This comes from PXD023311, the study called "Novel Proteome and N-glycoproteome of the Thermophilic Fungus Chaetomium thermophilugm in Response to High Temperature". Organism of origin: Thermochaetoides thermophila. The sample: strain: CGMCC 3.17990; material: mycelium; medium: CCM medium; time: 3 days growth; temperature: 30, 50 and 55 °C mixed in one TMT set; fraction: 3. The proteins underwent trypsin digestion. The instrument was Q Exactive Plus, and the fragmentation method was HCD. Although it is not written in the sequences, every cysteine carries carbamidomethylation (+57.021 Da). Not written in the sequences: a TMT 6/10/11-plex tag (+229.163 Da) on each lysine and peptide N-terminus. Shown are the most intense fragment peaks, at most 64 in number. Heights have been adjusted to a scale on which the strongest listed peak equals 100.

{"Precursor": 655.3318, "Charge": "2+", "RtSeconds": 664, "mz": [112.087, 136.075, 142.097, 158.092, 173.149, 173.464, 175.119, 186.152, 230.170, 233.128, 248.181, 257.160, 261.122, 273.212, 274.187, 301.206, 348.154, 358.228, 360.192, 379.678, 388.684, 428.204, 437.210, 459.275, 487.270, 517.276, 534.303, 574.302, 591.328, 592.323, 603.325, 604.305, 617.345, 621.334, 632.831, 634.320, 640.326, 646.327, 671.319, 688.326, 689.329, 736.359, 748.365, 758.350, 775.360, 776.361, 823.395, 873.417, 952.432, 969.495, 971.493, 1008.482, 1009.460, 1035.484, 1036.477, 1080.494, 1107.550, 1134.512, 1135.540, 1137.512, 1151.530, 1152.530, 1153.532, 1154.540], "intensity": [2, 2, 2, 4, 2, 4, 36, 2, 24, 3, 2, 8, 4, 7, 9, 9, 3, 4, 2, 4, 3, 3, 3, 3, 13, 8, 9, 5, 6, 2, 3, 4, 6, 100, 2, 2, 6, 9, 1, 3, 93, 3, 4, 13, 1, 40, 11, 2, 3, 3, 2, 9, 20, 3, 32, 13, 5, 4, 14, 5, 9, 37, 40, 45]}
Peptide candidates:
* AGESDSPYVR: 99%
Elemental formula: C53[13C]4H89N14[15N]O20
Calculated mass: 1308.6513 Da
Explained intensity: 71%
Cleavages seen: 9 of 9
From protein: Spermatogenesis-associated protein 20-like TRX domain-containing protein (CTHT_0010970, G0S0R5)
Location: 38-47
Organism: Chaetomium thermophilum
Order not fixed by the main ion series: none
Fragment assignments:
immonium R-NH3	112.087
immonium Y	136.075
y1-NH3	158.092
y1	175.119
whole tag	230.170
int PY-CO	233.128
y2-NH3	257.160
int PY	261.122
a1	273.212
y2	274.187
b1	301.206
int SPY	348.154
b2	358.228
int PYV	360.192
a3	459.275
b3	487.270
y4-NH3	517.276
y4	534.303
b4	574.302
y5-H2O	603.325
y5-NH3	604.305
y5	621.334
parent-H2O^2	646.327
b5-H2O	671.319
b5	689.329
y6	736.359
a6	748.365
b6-H2O	758.350
b6	776.361
y7	823.395
b7	873.417
y8	952.432
a8	1008.482
y9	1009.460
b8	1036.477
a9	1107.550
b9	1135.540